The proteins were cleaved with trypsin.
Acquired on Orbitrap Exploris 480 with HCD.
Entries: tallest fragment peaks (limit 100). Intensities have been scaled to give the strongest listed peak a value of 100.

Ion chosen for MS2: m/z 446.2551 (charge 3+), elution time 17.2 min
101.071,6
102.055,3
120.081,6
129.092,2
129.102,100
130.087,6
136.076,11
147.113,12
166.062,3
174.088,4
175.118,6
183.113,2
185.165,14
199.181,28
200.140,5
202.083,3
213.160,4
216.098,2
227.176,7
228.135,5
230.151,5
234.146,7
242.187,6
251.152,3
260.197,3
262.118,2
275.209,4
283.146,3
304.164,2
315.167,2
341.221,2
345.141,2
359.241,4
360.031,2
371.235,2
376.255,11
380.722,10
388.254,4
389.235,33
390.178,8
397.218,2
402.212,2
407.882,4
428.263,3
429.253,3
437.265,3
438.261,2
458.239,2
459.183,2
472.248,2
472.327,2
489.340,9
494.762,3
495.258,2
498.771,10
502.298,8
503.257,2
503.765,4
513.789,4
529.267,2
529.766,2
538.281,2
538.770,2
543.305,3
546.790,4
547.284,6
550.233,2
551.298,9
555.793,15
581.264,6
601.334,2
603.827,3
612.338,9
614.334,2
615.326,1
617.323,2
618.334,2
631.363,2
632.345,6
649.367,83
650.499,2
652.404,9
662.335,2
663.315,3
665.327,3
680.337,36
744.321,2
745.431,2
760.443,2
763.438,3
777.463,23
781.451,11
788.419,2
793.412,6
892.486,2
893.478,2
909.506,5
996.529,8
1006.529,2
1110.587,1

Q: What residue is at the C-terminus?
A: K (lysine).

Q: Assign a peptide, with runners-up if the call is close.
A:
#1 LLNSQEYITKK: 0.99

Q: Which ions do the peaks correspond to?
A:
y1 +K 147.11
y2 +K 275.21
y3 +T 376.26
y4 +I 489.34
y5 +Y 652.40
y6 +E 781.45
y7 +Q 909.51
y8 +S 996.53
y8^2 498.77
y9 +N 1110.59
y9^2 555.79
y10^2 +L 612.34
b2 +LL 227.18
b3 +N 341.22
y1-H2O 129.10
y1-NH3 130.09
y6-H2O 763.44
y7-NH3 892.49
y9-H2O^2 546.79
y9-NH3^2 547.28
y10-NH3^2 603.83
a2 199.18
internal LNS 315.17
internal SQE 345.14
internal NSQE 459.18
imm Q 101.07
imm E 102.06
imm Y 136.08

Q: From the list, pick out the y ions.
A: y1, y2, y3, y4, y5, y6, y7, y8, y9 and y10.

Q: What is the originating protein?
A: Fructose-bisphosphate aldolase (Celly_0650, F0RB83, Cellulophaga lytica), residues 238 to 248.